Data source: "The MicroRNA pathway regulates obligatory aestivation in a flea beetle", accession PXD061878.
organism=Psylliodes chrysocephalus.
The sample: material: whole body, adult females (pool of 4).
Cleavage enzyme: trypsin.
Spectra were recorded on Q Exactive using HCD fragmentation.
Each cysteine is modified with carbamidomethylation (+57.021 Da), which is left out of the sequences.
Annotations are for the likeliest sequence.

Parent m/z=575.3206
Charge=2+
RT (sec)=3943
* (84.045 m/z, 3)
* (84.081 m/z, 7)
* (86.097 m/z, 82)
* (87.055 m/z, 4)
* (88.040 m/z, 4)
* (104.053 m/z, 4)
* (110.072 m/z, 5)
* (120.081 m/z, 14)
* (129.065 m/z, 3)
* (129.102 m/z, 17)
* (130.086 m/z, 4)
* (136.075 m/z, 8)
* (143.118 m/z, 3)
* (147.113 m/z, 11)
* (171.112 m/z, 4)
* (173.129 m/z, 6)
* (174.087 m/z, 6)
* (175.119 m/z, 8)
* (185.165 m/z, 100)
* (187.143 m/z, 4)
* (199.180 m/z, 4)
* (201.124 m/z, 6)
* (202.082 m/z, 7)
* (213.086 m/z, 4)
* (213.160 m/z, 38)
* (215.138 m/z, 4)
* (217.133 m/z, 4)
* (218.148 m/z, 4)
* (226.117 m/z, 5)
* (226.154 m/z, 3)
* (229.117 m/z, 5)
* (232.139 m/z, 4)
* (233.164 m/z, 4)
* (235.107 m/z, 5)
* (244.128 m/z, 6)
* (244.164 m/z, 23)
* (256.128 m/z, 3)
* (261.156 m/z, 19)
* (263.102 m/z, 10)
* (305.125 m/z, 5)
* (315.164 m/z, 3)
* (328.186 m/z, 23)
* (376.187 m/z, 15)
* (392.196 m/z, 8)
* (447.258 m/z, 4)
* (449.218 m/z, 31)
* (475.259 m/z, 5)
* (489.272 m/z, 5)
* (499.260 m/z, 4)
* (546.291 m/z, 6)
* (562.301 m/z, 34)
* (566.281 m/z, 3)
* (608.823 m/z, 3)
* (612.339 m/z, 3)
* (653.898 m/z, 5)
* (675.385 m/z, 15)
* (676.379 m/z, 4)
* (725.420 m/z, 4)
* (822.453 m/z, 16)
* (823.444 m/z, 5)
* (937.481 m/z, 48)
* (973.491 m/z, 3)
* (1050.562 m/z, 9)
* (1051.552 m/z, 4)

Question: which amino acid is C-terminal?
Lysine, K.

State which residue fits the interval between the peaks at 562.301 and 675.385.
gap=113.084; residue=leucine or isoleucine (L/I); residue mass=113.084

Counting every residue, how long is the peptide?
The peptide has 10 residues.

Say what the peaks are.
mz,ion
84.081,Imm-K-NH3
86.097,Imm-L/I
87.055,Imm-N
88.040,Imm-D
104.053,Imm-M
120.081,Imm-F
129.102,y1-H2O
130.086,y1-NH3
143.118,LG-CO internal
147.113,y1
171.112,LG internal
185.165,a2
201.124,LD-CO internal
213.160,b2
229.117,LD internal
235.107,DF-CO internal
244.128,y2-NH3
261.156,y2
263.102,DF internal
328.186,b3
376.187,LDF internal
392.196,y3
447.258,a4
449.218,y4
475.259,b4
489.272,LDFI internal
562.301,y5
675.385,y6
822.453,y7
937.481,y8
1050.562,y9

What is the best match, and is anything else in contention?
VLDFILGMNK 99%

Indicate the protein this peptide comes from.
GPR158/179 extracellular domain-containing protein (PSYICH_LOCUS1211, A0A9P0G4M8), residues 445 to 454.

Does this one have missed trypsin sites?
No site was missed.